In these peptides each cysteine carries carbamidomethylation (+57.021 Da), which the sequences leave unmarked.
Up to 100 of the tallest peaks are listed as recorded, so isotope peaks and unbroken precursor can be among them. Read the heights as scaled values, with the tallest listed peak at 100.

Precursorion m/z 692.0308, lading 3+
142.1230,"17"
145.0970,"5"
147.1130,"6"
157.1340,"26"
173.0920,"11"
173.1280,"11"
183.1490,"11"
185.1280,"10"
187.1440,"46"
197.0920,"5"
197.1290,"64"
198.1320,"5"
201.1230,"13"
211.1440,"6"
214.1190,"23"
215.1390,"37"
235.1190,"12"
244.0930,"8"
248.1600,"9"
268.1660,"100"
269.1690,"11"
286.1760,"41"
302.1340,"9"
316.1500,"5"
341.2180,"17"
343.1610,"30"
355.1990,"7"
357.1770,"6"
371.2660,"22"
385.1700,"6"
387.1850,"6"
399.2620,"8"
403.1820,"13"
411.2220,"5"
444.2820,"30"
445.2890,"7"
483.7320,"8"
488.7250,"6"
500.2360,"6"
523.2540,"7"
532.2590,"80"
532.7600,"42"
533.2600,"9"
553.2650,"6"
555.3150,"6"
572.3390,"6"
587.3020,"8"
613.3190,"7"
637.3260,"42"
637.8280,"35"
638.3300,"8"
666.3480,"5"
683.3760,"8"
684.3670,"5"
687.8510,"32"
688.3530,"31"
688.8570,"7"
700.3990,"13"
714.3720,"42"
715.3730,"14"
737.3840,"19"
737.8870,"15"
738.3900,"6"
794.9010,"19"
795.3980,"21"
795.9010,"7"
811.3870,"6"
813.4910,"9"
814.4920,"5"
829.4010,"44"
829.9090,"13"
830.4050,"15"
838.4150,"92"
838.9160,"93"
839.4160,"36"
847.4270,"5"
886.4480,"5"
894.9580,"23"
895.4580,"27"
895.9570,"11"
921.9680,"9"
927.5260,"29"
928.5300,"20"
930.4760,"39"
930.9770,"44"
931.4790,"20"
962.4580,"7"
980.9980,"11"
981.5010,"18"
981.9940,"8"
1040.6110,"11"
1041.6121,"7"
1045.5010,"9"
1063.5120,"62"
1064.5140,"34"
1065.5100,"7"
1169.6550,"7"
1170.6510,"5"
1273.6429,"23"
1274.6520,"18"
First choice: ITAISDVTPIPHN[Deamidated]GCRPPK
How sure: secure
Mods: deamidation on N13; Matched intensity: 81%; Backbone bonds with an ion: 14 of 18; Protein's organism: Burkholderia thailandensis; Measured neutral mass: 2073.071 Da; Order taken from the database: P9-I10, G14-R16
Matched peaks:
147.11 → y1
341.22 → y3
714.37 → y6
829.40 → y7
483.73 → y8^2+
1063.51 → y9
532.26 → y9^2+
1273.64 → y11
637.33 → y11^2+
687.85 → y12^2+
737.38 → y13^2+
794.90 → y14^2+
838.42 → y15^2+
894.96 → y16^2+
930.48 → y17^2+
981.00 → y18^2+
215.14 → b2
286.18 → b3
399.26 → b4
886.45 → y16-17^2+
921.97 → y17-17^2+
197.13 → b2-18
268.17 → b3-18
187.14 → a2
371.27 → a4
145.10 → int. TA-28
157.13 → int. AI-28
173.09 → int. TA
173.13 → int. IS-28
183.15 → int. PI-28
185.13 → int. AI
201.12 → int. IS
211.14 → int. PI
235.12 → int. PH
302.13 → int. SDV
316.15 → int. ISD
387.19 → int. AISD
403.18 → int. SDVT
198.13 → b2-18 isotope
269.17 → b3-18 isotope
532.76 → y9^2+ isotope
533.26 → y9^2+ 2nd isotope
637.83 → y11^2+ isotope
638.33 → y11^2+ 2nd isotope
688.35 → y12^2+ isotope
688.86 → y12^2+ 2nd isotope
715.37 → y6 isotope
737.89 → y13^2+ isotope
738.39 → y13^2+ 2nd isotope
795.40 → y14^2+ isotope
795.90 → y14^2+ 2nd isotope
830.41 → y7 isotope
838.92 → y15^2+ isotope
839.42 → y15^2+ 2nd isotope
895.46 → y16^2+ isotope
895.96 → y16^2+ 2nd isotope
930.98 → y17^2+ isotope
931.48 → y17^2+ 2nd isotope
981.50 → y18^2+ isotope
981.99 → y18^2+ 2nd isotope
1064.51 → y9 isotope
1065.51 → y9 2nd isotope
1274.65 → y11 isotope

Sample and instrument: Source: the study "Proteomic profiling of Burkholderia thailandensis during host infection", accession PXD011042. Organisms in this study: Homo sapiens and Burkholderia thailandensis. Sample conditions: extract: total lysate (input); fraction: gel band 9. Enzymatic digestion was performed using trypsin. Data were collected on Q Exactive.